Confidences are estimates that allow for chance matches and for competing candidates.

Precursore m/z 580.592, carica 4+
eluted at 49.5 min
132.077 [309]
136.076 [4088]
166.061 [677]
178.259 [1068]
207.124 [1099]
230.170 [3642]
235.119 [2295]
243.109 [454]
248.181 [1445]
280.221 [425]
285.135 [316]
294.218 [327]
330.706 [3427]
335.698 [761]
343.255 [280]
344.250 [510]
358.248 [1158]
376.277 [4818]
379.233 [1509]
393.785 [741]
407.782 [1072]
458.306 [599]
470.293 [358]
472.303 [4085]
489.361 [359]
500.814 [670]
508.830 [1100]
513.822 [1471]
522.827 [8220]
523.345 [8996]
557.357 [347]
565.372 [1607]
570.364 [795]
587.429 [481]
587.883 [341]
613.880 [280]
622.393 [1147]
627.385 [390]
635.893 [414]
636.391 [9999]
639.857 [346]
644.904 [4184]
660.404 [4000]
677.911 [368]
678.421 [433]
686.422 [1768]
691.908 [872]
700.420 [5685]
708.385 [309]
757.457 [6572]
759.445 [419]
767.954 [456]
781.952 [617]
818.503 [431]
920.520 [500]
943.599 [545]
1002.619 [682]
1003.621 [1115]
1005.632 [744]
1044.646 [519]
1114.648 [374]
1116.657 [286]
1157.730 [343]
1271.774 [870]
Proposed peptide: (+229.16)-K(+229.16)QVETLNQYPHFK(+229.16) 0.99
Chemical formula: C99[13C]12H174N23[15N]3O27
Monoisotopic mass: 2318.3355 Da
Explained intensity: 76%
Cleavages seen: 12 of 12
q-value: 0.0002
Measured neutral mass: 2318.339 Da
Peaks accounted for:
132.077 [309] (unassigned)
136.076 [4088] (Imm-Y)
166.061 [677] (unassigned)
178.259 [1068] (unassigned)
207.124 [1099] (internal PH-CO)
230.170 [3642] (cleaved tag)
235.119 [2295] (internal PH)
243.109 [454] (internal NQ)
248.181 [1445] (unassigned)
280.221 [425] (unassigned)
285.135 [316] (internal HF)
294.218 [327] (b1 2+)
330.706 [3427] (y3 2+)
335.698 [761] (unassigned)
343.255 [280] (unassigned)
344.250 [510] (unassigned)
358.248 [1158] (b2 2+)
376.277 [4818] (y1)
379.233 [1509] (y4 2+)
393.785 [741] (unassigned)
407.782 [1072] (b3 2+)
458.306 [599] (unassigned)
470.293 [358] (unassigned)
472.303 [4085] (b4 2+)
489.361 [359] (unassigned)
500.814 [670] (unassigned)
508.830 [1100] (unassigned)
513.822 [1471] (b5-H2O 2+)
522.827 [8220] (b5 2+)
523.345 [8996] (y2)
557.357 [347] (unassigned)
565.372 [1607] (unassigned)
570.364 [795] (b6-H2O 2+)
587.429 [481] (b1)
587.883 [341] (unassigned)
613.880 [280] (unassigned)
622.393 [1147] (unassigned)
627.385 [390] (b7-H2O 2+)
635.893 [414] (unassigned)
636.391 [9999] (b7 2+)
639.857 [346] (unassigned)
644.904 [4184] (unassigned)
660.404 [4000] (y3)
677.911 [368] (unassigned)
678.421 [433] (unassigned)
686.422 [1768] (unassigned)
691.908 [872] (b8-NH3 2+)
700.420 [5685] (b8 2+)
708.385 [309] (unassigned)
757.457 [6572] (y4)
759.445 [419] (unassigned)
767.954 [456] (unassigned)
781.952 [617] (b9 2+)
818.503 [431] (unassigned)
920.520 [500] (y5)
943.599 [545] (b4)
1002.619 [682] (unassigned)
1003.621 [1115] (unassigned)
1005.632 [744] (unassigned)
1044.646 [519] (b5)
1114.648 [374] (unassigned)
1116.657 [286] (unassigned)
1157.730 [343] (b6)
1271.774 [870] (b7)

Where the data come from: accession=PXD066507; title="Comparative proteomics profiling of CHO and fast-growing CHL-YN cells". The sample is from Cricetulus griseus. Experimental condition: tmt channels: CHO-K1-IgG cells, CHL-YN-IgG cells, lung tissue (triplicates); fraction: 12. For digestion, trypsin was used. Fragmentation was carried out by HCD, with Orbitrap Fusion Lumos as the instrument.